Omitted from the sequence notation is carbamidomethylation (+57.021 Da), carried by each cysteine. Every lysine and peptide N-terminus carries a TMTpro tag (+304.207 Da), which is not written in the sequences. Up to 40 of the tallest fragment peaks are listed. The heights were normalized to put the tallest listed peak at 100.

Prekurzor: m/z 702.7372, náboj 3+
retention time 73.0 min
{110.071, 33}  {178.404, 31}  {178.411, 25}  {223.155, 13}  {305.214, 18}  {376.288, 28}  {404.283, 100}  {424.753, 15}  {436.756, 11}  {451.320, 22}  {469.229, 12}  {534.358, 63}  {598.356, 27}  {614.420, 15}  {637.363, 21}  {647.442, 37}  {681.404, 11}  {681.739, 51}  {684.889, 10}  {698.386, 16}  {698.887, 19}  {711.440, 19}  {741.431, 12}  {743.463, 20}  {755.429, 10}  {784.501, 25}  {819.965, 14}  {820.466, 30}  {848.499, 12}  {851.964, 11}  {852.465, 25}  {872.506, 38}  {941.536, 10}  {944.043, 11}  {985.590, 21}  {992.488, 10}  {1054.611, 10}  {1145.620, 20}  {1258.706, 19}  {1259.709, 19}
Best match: VPLEELCLHIM[Oxidation]K
Conf.: confident
Mods: oxidation on M11 | Molecular formula: C82[13C]14H162N18[15N]4O25S2 | Calculated monoisotopic mass: 2105.1874 Da | Precursor error: +1.1 ppm | Explained intensity: 69% | Source protein: ATP-dependent RNA helicase DHX29 (DHX29, Q7Z478) | Residues: 1013-1024 | Precursor neutral mass: 2105.190 Da | Residues whose order the peaks leave open: P2-L3
Peak identities:
  404.283 b1
  534.358 y2-CH4SO
  872.506 b5
  647.442 y3-CH4SO
  110.071 imm H
  376.288 a1
  598.356 y2
  784.501 y4-CH4SO
  451.320 y1
  985.590 b6
  743.463 b4
  1145.620 b7
  698.887 b9^2+ isotope
  1259.709 b8 isotope
  1258.706 b8
  711.440 y3
  305.214 whole tag
  698.386 b9^2+
  424.753 y4^2+
  614.420 b3
  819.965 y11-CH4SO^2+
  848.499 y4
  469.229 int PLEE
  681.404 p-CH4SO^3+
  851.964 y11^2+

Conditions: The sample under study is from Homo sapiens. The study tests whether degrading MDM2 (KTX-049, KT-253) activates p53 more potently than inhibiting it (DS-3032) in Merkel cell carcinoma. In this dataset, virus-positive MCC cell lines MKL-1 and WaGa were treated in triplicate with DMSO, KTX-049 or DS-3032 for 1 or 24 h. Their proteomes were profiled by TMT multiplexing, with each run being one fraction of a cell-line plex. Proteins were proteolysed with trypsin. The fragmentation method was HCD, and the measurements were made on Orbitrap Fusion Lumos.